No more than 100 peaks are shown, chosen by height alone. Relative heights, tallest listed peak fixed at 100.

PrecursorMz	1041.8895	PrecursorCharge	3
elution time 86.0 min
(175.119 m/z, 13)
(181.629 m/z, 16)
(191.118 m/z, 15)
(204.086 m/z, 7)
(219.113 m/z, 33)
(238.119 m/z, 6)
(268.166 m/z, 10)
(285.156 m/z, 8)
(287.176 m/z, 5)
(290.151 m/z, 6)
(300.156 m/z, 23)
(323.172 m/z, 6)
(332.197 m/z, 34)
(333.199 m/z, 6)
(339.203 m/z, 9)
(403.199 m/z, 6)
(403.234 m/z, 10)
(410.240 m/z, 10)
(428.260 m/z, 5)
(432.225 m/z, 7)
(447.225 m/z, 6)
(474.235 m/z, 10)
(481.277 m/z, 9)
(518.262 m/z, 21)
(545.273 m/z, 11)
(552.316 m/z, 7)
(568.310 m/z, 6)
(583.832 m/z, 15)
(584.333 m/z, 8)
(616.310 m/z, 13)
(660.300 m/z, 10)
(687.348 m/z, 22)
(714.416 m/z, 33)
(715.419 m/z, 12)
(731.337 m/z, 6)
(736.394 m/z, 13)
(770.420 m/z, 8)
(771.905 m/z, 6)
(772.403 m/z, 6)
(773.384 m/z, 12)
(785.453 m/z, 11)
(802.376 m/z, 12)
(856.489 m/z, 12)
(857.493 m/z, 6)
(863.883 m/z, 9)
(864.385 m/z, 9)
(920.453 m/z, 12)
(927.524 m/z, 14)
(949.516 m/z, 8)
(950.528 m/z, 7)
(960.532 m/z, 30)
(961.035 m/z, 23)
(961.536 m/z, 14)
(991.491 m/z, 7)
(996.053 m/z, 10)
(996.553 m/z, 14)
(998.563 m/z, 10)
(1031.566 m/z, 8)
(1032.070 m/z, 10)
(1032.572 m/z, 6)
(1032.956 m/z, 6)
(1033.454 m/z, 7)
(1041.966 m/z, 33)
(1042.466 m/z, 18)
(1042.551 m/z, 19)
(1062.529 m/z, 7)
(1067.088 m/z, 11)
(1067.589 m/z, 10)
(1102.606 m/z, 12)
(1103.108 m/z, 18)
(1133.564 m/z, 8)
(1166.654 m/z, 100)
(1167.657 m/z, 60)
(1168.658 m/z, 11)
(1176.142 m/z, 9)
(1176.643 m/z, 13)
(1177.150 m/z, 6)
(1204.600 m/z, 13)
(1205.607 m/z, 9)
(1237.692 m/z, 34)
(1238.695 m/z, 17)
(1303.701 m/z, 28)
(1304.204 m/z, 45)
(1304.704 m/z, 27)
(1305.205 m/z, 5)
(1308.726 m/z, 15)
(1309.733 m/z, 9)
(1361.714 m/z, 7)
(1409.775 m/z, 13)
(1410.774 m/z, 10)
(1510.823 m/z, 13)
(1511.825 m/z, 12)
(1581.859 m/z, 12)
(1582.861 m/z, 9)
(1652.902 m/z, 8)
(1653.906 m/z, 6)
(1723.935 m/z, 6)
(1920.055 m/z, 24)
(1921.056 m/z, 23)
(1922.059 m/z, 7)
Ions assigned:
* 191.12 = a2
* 219.11 = b2
* 268.17 = APV internal
* 285.16 = AAAA internal
* 290.15 = AFA internal
* 300.16 = LAD internal
* 332.20 = b3
* 333.20 = b3 M+1
* 339.20 = AAPV internal
* 403.20 = PSAF internal
* 403.23 = b4
* 410.24 = PVAAA internal
* 447.23 = FLAD internal
* 474.24 = PSAFA internal
* 518.26 = b5
* 545.27 = PSAFAA internal
* 568.31 = PAKAEA internal
* 583.83 = y13^2+
* 584.33 = y13^2+ M+1
* 714.42 = y7
* 715.42 = y7 M+1
* 773.38 = b8
* 785.45 = y8
* 856.49 = y9
* 857.49 = y9 M+1
* 920.45 = b9
* 927.52 = y10
* 960.53 = y22^2+
* 961.04 = y22^2+ M+1
* 961.54 = y22^2+ M+2
* 991.49 = b10
* 996.05 = y23^2+
* 996.55 = y23^2+ M+1
* 998.56 = y11
* 1031.57 = y24^2+
* 1032.07 = y24^2+ M+1
* 1032.57 = y24^2+ M+2
* 1062.53 = b11
* 1067.09 = y25^2+
* 1067.59 = y25^2+ M+1
* 1102.61 = y26^2+
* 1103.11 = y26^2+ M+1
* 1133.56 = b12
* 1166.65 = y13
* 1167.66 = y13 M+1
* 1168.66 = y13 M+2
* 1176.14 = y27^2+
* 1176.64 = y27^2+ M+1
* 1177.15 = y27^2+ M+2
* 1204.60 = b13
* 1205.61 = b13 M+1
* 1237.69 = y14
* 1238.70 = y14 M+1
* 1303.70 = y30^2+
* 1304.20 = y30^2+ M+1
* 1304.70 = y30^2+ M+2
* 1305.21 = y30^2+ M+3
* 1308.73 = y15
* 1309.73 = y15 M+1
* 1409.78 = y16
* 1410.77 = y16 M+1
* 1510.82 = y17
* 1511.83 = y17 M+1
* 1581.86 = y18
* 1582.86 = y18 M+1
* 1652.90 = y19
* 1653.91 = y19 M+1
* 1723.94 = y20
* 1920.06 = y22
* 1921.06 = y22 M+1
* 1922.06 = y22 M+2
Top hit: AFLADPSAFAAAAPVAAATTAAPAAAAAPAKAEAK
Confidence: 99%
Molecular formula: C141H223N37O43 | Monoisotopic mass: 3122.6400 Da | Error: +2.1 ppm | Explained intensity: 78% | Backbone bonds with an ion: 23 of 34 | Order not shown by the fragments: A1-F2, P6-A8, P14-V15, P23-A24, P29-K35

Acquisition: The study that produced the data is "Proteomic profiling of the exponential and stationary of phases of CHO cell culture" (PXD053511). Derived from Cricetulus griseus. A non-antibody-producing CHO-K1GS cell line was grown in shake flasks to compare the proteome of exponential and stationary growth phases. Cells were harvested at 96 h (exponential, n = 4 flasks) and at 168 h (stationary, n = 4 flasks) after seeding. Conditions of this sample: strain: CHO-K1GS (non-antibody producing); material: cell pellet; medium: CD FortiCHO with 4 mM L-glutamine; treatment: cycloheximide before harvest; dose: 100 µg/ml for 5 min; time: 96 h (exponential phase). The proteins had been digested by trypsin. Setup: Orbitrap Eclipse, HCD.